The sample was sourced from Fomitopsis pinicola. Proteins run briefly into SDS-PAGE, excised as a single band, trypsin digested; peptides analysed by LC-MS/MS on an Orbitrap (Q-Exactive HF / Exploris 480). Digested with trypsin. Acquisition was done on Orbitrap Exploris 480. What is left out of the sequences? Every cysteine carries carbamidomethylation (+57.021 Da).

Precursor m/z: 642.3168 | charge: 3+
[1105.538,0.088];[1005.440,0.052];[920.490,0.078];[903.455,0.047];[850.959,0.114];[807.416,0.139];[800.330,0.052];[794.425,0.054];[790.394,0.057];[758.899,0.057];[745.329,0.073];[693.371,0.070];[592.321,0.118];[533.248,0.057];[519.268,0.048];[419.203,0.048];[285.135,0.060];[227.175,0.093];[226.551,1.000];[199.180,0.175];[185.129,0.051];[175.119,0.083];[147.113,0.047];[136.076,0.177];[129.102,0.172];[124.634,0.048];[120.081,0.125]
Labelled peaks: 175.119 y_1 +R | 592.321 y_5 | 693.371 y_6 +T | 807.416 y_7 +N | 920.490 y_8 +L | 285.135 b_2 +FH | 533.248 b_4 +TF | 745.329 b_6 +PD | 1005.440 b_8 +PY | 419.203 y_3-NH3 | 790.394 y_7-NH3 | 903.455 y_8-NH3 | 120.081 immonium F | 136.076 immonium Y
Proposed peptides:
1. FHTFPDPYLNTGVNFR [confident, 99%]
Molecular formula: C91H125N23O24 | Cleavages seen: 8 of 15 | Protein match: PhoD-like phosphatase metallophosphatase domain-containing protein (FOMPIDRAFT_1052580, S8DXM2) | Location: 246-261 | Observed mass: 1923.929 Da | Residues whose order the peaks leave open: F1-H2, T3-F4, P5-D6, P7-Y8, G12-F15